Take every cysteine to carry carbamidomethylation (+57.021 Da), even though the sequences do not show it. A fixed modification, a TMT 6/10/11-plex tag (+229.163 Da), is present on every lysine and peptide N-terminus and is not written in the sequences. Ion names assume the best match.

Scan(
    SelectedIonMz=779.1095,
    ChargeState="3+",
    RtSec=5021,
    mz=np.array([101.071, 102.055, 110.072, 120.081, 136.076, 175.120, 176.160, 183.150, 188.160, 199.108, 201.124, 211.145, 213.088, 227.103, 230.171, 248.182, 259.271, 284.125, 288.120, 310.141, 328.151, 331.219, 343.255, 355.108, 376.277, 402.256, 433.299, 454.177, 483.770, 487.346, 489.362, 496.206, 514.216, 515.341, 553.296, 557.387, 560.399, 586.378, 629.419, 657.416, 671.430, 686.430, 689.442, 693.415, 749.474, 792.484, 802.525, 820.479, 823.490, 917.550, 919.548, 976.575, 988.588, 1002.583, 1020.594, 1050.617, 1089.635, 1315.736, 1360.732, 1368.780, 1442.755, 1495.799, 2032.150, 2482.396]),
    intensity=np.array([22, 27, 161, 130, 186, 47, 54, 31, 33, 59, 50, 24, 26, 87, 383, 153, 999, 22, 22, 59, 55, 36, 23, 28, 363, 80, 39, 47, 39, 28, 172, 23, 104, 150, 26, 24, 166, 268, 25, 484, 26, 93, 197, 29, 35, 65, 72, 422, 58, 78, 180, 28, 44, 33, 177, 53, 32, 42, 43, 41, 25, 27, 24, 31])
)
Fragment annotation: y1 +K (376.277), y2 +L (489.362), y3 +A (560.399), y4 +E (689.442), y5 +I (802.525), y6 +D (917.550), y7 +A (988.588), y8 +T (1089.635), y10 +PE (1315.736), b1 +T (331.219), b2 +A (402.256), b3 +I (515.341), b4 +A (586.378), b5 +A (657.416), b6 +Y (820.479), b7 +V (919.548), b8 +T (1020.594), y4-H2O (671.430), b8-H2O (1002.583), a3 (487.346), a5 (629.419), a6 (792.484), internal-TP (199.108), internal-VT (201.124), internal-PE (227.103), internal-TAD (288.120), internal-TPE-H2O (310.141), internal-TPE (328.151), internal-PETAD (514.216), imm E (102.055), imm Y (136.076), whole tag (230.171)
Likeliest peptide: TAIAAYVTPETADIEALK (99%)
Precursor mass error: -0.9 ppm; Intensity explained: 63%; Bond coverage: 16 of 17; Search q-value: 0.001; From protein: Surfactin synthase subunit 2 (srfAB, Q04747); Taxon: Bacillus subtilis; Observed mass: 2334.307 Da; Peptide ends: one end was not made by the enzyme

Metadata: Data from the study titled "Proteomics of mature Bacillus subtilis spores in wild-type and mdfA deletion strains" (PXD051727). The sample originates from Bacillus subtilis PY79. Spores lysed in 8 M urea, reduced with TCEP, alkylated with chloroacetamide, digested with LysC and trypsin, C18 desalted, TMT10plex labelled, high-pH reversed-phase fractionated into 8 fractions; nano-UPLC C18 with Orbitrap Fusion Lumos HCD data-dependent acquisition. Conditions of this sample: strain: PY79; material: mature spores; extract: high pH reversed-phase peptide fraction; fraction: 4. Cleavage enzyme: trypsin.